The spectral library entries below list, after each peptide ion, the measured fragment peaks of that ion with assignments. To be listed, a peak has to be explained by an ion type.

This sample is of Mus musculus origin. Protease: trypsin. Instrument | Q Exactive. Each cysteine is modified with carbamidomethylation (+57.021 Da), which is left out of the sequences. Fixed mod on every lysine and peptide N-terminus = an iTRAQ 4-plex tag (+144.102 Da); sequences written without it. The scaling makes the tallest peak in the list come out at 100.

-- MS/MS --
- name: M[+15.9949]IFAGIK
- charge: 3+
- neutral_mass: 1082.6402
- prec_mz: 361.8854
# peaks
120.081   50 = F immonium / 145.108   13 = tag ion / 264.149   3 = a1 / 274.188   2 = y1-NH3 / 291.215   100 = y1 / 292.145   52 = b1 / 341.231   4 = b2-CH4SO / 377.234   10 = a2 / 404.299   9 = y2 / 405.229   26 = b2
461.321   16 = y3 / 488.299   4 = b3-CH4SO / 524.303   7 = a3 / 532.358   5 = y4 / 552.298   10 = b3 / 623.335   2 = b4
Match probability: 99%

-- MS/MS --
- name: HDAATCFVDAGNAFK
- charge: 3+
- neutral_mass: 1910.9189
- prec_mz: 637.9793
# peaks
110.071   16 = H immonium / 120.081   99 = F immonium / 133.043   30 = C(cam) immonium / 145.108   44 = tag ion / 234.619   11 = b3++ / 243.108   12 = AGN internal / 270.137   10 = b4++ / 291.214   100 = y1 / 311.657   16 = b5-H2O++ / 397.195   22 = b2
400.677   11 = b6++ / 433.207   11 = FVDA internal / 438.283   66 = y2 / 468.232   28 = b3 / 509.320   30 = y3 / 539.270   43 = b4 / 622.307   56 = b5-H2O / 623.364   15 = y4 / 640.317   17 = b5 / 680.385   37 = y5
751.424   25 = y6 / 772.353   12 = a6 / 782.339   13 = b6-H2O / 800.347   35 = b6 / 866.450   39 = y7 / 947.416   17 = b7
Match probability: 99%

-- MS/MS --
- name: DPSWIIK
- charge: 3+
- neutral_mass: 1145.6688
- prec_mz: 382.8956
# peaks
145.108   13 = tag ion / 159.092   30 = W immonium / 185.092   4 = PS internal / 260.136   31 = b1 / 291.215   100 = y1 / 404.299   43 = y2 / 416.227   5 = a3 / 426.210   17 = b3-H2O / 444.222   22 = b3 / 517.385   5 = y3
Match probability: 98%